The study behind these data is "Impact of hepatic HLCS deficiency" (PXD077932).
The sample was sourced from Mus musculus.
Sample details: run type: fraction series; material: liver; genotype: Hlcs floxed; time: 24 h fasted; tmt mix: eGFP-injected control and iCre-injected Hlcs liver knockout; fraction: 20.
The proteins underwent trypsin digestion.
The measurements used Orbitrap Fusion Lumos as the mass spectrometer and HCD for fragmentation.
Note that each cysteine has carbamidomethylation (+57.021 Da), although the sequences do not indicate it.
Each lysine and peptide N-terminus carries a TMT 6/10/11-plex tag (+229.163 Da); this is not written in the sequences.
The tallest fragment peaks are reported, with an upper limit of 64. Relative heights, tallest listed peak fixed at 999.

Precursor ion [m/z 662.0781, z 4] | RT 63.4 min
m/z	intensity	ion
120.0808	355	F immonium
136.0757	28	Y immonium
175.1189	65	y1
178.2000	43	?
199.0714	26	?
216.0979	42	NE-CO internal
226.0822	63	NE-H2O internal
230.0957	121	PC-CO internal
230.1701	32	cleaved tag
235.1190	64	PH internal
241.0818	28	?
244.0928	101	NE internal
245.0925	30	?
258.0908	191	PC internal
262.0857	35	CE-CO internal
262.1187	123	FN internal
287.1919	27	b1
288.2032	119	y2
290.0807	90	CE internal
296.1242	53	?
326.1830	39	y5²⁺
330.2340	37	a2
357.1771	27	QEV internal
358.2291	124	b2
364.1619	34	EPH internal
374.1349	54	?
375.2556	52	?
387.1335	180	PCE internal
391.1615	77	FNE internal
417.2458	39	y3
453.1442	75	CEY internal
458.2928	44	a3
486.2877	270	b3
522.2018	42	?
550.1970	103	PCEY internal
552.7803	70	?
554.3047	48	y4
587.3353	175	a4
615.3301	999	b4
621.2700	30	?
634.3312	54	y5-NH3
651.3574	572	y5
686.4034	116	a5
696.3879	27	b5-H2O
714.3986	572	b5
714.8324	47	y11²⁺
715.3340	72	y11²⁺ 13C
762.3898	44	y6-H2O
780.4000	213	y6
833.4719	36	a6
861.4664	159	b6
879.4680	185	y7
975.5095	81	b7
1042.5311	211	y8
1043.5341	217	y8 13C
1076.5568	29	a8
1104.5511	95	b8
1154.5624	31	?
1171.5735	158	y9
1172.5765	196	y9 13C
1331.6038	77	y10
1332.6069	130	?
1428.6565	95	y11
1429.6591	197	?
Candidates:
1. GAQEVFNELPCEYVEPHELR, 99%
Theoretical neutral mass: 2644.2794 Da | Precursor error: +1.5 ppm | Matched intensity: 90% | Cleavages seen: 19 of 19 | Observed mass: 2644.283 Da | Stretches of unproven order: none